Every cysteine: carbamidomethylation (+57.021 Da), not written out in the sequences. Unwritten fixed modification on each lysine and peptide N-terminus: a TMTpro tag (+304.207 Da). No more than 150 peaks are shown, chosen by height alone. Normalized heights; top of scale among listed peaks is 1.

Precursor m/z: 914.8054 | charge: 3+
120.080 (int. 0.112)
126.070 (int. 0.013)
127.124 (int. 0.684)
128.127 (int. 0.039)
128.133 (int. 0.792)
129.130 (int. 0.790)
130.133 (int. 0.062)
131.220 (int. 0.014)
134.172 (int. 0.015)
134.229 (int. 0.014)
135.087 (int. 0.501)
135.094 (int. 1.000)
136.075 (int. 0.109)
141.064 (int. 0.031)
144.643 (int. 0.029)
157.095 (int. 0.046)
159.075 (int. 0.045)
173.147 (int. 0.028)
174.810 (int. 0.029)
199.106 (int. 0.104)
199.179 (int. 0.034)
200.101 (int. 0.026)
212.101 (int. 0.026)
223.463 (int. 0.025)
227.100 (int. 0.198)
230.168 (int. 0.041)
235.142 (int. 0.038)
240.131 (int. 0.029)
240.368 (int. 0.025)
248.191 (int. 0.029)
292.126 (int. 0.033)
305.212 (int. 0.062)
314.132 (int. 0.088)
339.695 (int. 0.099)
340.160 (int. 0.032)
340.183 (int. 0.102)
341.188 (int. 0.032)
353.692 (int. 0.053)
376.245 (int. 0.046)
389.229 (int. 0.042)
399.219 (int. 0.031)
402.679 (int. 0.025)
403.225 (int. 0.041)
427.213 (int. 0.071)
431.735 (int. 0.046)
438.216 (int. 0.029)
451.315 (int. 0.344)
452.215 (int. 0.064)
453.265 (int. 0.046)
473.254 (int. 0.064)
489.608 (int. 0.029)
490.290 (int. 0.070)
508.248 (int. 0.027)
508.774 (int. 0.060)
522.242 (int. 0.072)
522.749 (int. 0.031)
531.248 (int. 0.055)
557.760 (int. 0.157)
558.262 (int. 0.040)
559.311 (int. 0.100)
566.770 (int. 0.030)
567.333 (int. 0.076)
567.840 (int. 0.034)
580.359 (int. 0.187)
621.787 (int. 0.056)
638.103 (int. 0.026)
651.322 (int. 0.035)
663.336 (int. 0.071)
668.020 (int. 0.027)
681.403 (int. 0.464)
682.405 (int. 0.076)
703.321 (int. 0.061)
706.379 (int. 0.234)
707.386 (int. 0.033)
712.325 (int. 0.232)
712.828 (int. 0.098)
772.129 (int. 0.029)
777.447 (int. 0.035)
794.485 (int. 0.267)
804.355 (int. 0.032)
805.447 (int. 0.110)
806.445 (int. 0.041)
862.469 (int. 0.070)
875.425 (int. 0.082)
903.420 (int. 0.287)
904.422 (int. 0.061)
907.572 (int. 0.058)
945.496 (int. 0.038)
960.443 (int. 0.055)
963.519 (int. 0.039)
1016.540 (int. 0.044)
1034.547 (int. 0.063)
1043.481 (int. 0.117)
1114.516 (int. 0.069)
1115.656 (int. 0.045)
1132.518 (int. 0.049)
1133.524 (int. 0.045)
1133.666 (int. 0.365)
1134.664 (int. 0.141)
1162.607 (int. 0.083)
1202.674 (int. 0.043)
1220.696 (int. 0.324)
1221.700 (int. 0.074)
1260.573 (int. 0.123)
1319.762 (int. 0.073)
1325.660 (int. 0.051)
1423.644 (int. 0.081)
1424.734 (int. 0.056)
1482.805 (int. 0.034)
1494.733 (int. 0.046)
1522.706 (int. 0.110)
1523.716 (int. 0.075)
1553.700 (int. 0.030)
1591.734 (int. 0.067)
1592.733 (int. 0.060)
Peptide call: ANS[Phospho]FVGTAQYVSPELLTEK
Estimated confidence: 99%
Modified residues: phosphorylation on S3; Formula: C108[13C]14H195N24[15N]4O40P; Calculated mass: 2741.4174 Da; Error: -8.4 ppm; Stretches of unproven order: S3-F4, T7-A8, P13-E14
Labelled peaks:
- imm. F, 120.080
- reporter ion, 127.124
- reporter ion, 128.127
- reporter ion, 128.133
- reporter ion, 129.130
- reporter ion, 130.133
- imm. Y, 136.075
- int. GT-H2O, 141.064
- int. VG, 157.095
- int. GT, 159.075
- int. PE-CO, 199.106
- int. AQ, 200.101
- int. PE, 227.100
- int. QY, 292.126
- whole tag, 305.212
- int. SPE, 314.132
- int. PEL, 340.183
- int. PEL isotope, 341.188
- b1, 376.245
- y4-NH3++, 389.229
- int. SPEL, 427.213
- y1, 451.315
- int. PELL, 453.265
- b2, 490.290
- b3-H3PO4, 559.311
- y7++, 567.333
- y7++ isotope, 567.840
- y2, 580.359
- y3, 681.403
- y3 isotope, 682.405
- b4-H3PO4, 706.379
- b4-H3PO4 isotope, 707.386
- y4, 794.485
- b4, 804.355
- b5-H3PO4, 805.447
- b5-H3PO4 isotope, 806.445
- b6-H3PO4, 862.469
- a5, 875.425
- b5, 903.420
- b5 isotope, 904.422
- y5, 907.572
- b6, 960.443
- b7-H3PO4, 963.519
- b8-H3PO4, 1034.547
- b7-H2O, 1043.481
- b8-H2O, 1114.516
- y7-H2O, 1115.656
- b8, 1132.518
- b8 isotope, 1133.524
- y7, 1133.666
- y7 isotope, 1134.664
- b9-H3PO4, 1162.607
- y8-H2O, 1202.674
- y8, 1220.696
- y8 isotope, 1221.700
- b9, 1260.573
- y9, 1319.762
- b10-H3PO4, 1325.660
- b10, 1423.644
- b11-H3PO4, 1424.734
- y10, 1482.805
- b11, 1522.706
- b11 isotope, 1523.716
- b12-H2O, 1591.734
- b12-H2O isotope, 1592.733

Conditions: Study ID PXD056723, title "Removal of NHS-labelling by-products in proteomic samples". Species in the dataset: Homo sapiens and Bos taurus. The sample: strain: Expi293; material: cell line tryptic peptides; treatment: pooled quench conditions; extract: phosphopeptide enriched (Zr IMAC); pooled channels: Tris, hydroxylamine, methylamine quench. The proteins underwent trypsin digestion. Mass spectrometer: Orbitrap Ascend. Fragmentation method: HCD.